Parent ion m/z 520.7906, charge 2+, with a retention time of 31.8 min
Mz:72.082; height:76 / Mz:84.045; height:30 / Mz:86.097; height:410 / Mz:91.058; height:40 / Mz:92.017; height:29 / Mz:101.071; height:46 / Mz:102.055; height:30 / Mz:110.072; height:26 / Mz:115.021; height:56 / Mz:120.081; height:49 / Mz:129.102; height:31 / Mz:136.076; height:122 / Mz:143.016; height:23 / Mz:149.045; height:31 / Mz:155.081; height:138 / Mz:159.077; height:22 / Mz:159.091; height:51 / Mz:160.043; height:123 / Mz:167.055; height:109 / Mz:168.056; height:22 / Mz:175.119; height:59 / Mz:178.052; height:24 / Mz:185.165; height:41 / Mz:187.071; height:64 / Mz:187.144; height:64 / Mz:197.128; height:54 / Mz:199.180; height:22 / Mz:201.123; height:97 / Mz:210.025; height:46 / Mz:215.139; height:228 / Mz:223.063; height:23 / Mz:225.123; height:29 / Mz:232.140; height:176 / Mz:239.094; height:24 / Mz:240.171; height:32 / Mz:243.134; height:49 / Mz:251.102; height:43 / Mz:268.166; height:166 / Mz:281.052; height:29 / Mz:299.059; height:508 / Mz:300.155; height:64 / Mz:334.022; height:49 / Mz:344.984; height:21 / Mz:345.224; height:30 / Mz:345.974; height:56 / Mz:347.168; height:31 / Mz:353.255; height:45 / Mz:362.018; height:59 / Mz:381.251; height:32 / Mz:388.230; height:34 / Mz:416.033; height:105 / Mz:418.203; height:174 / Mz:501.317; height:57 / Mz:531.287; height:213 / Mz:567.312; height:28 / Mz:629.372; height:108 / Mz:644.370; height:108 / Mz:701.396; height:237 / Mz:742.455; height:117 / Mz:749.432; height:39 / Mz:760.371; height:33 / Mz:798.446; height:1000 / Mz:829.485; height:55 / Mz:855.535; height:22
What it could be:
1) ELPGLIADGR, probability 99%
Modified residues: none | Molecular formula: C45H77N13O15 | Theoretical neutral mass: 1039.5662 Da | Error: +0.4 ppm | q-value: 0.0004 | Neutral mass: 1039.567 Da
Assigned peaks: y1 +R = 175.119; y2 +G = 232.140; y3 +D = 347.168; y4 +A = 418.203; y5 +I = 531.287; y6 +L = 644.370; y7 +G = 701.396; y8 +P = 798.446; b2 +EL = 243.134; b2-H2O = 225.123; a1 = 102.055; a2 = 215.139; int PG = 155.081; int AD-CO = 159.077; int AD = 187.071; int LPG = 268.166; int IAD = 300.155; int LPGL = 381.251; int PGLIAD = 567.312; imm. E-H2O = 84.045; imm. L/I = 86.097

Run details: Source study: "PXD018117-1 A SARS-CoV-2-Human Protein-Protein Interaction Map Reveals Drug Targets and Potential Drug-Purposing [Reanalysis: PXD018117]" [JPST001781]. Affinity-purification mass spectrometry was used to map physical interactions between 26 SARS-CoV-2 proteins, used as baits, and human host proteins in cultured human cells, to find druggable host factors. The proteins underwent trypsin digestion. Instrument for these spectra: Q Exactive Plus.